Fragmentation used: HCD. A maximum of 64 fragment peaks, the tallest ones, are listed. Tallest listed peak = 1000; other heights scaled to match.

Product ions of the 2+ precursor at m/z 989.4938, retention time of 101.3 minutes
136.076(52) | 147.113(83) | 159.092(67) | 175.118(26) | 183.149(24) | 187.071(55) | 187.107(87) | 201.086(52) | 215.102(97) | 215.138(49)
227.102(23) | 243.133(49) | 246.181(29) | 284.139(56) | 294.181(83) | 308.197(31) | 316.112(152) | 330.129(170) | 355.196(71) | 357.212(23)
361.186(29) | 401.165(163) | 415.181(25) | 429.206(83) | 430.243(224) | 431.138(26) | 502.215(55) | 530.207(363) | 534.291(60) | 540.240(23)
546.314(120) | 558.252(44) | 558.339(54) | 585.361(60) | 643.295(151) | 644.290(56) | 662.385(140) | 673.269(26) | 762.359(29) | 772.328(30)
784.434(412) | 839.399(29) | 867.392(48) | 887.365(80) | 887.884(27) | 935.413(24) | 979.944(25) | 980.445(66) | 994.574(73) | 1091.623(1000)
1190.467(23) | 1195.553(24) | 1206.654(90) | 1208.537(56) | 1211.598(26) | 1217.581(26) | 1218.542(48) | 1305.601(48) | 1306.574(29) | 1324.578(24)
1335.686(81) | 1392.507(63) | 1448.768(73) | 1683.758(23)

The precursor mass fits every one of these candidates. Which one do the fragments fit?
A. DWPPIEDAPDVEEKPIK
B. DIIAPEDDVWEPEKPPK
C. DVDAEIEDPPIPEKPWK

Candidate C. b and y ions matched to peaks: 1 for A, 1 for B and 17 for C.

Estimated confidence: near certain, 99%
Explained peaks:
147.113	y1
159.092	immonium W
187.071	internal-DA
187.107	a2
201.086	internal-AE
215.102	b2
215.138	internal-EI-CO
227.102	internal-PE
243.133	internal-EI
284.139	internal-PW
308.197	internal-PPI
316.112	internal-DAE
330.129	b3
355.196	internal-PEK
401.165	b4
415.181	internal-VDAE
430.243	y3
502.215	a5
530.207	b5
534.291	internal-PPIPE
546.314	y9^2
558.339	y4
643.295	b6
662.385	internal-PPIPEK
772.328	b7
784.434	y6
887.365	b8
994.574	y8
1091.623	y9
1206.654	y10
1335.686	y11
1448.768	y12